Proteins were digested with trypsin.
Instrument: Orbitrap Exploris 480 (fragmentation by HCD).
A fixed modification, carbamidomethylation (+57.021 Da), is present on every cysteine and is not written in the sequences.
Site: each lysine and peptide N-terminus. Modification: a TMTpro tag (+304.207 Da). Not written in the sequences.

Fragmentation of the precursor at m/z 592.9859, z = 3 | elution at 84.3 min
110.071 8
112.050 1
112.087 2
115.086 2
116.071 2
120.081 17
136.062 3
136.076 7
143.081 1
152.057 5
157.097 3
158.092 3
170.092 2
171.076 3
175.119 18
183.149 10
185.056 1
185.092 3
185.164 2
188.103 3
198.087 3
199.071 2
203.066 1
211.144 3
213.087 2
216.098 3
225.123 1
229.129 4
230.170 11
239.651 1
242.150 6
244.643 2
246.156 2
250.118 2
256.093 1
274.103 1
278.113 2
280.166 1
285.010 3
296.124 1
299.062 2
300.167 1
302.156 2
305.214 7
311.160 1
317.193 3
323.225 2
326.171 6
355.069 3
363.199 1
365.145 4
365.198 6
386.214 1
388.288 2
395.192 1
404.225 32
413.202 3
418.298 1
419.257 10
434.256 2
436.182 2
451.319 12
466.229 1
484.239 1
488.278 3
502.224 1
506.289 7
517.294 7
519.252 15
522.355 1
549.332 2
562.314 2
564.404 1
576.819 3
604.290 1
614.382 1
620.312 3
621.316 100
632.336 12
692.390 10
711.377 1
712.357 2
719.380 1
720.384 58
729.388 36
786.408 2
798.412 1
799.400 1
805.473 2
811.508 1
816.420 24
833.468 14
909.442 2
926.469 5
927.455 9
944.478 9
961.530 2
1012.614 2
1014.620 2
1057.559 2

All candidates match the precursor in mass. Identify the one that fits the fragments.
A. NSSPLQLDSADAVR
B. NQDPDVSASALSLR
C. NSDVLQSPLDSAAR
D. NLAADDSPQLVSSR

C, which is NSDVLQSPLDSAAR. How many b and y ions match? 3 for A, 2 for B, 17 for C and 2 for D.

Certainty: 0.99
Annotation: [(112.087, "immonium R-NH3"), (115.086, "int. AA-CO"), (143.081, "int. AA"), (157.097, "int. SP-CO"), (158.092, "y1-NH3"), (175.119, "y1"), (183.149, "int. PL-CO"), (185.056, "int. SD-H2O"), (185.092, "int. SP"), (188.103, "int. QS-CO"), (198.087, "int. QS-H2O"), (203.066, "int. SD"), (211.144, "int. PL"), (216.098, "int. QS"), (229.129, "y2-NH3"), (242.150, "int. LQ"), (246.156, "y2"), (256.093, "int. DSA-H2O"), (274.103, "int. DSA"), (300.167, "y3-NH3"), (305.214, "tag ion"), (317.193, "y3"), (326.171, "int. PLD"), (365.198, "y7++"), (386.214, "y4-H2O"), (404.225, "y4"), (413.202, "int. SPLD"), (419.257, "b1"), (484.239, "int. PLDSA"), (488.278, "b2-H2O"), (502.224, "y5-NH3"), (506.289, "b2"), (519.252, "y5"), (604.290, "b3-NH3"), (621.316, "b3"), (632.336, "y6"), (692.390, "a4"), (711.377, "y7-H2O"), (712.357, "y7-NH3"), (720.384, "b4"), (729.388, "y7"), (798.412, "y8-H2O"), (799.400, "y8-NH3"), (805.473, "a5"), (816.420, "y8"), (833.468, "b5"), (926.469, "y9-H2O"), (927.455, "y9-NH3"), (944.478, "y9"), (961.530, "b6"), (1057.559, "y10")]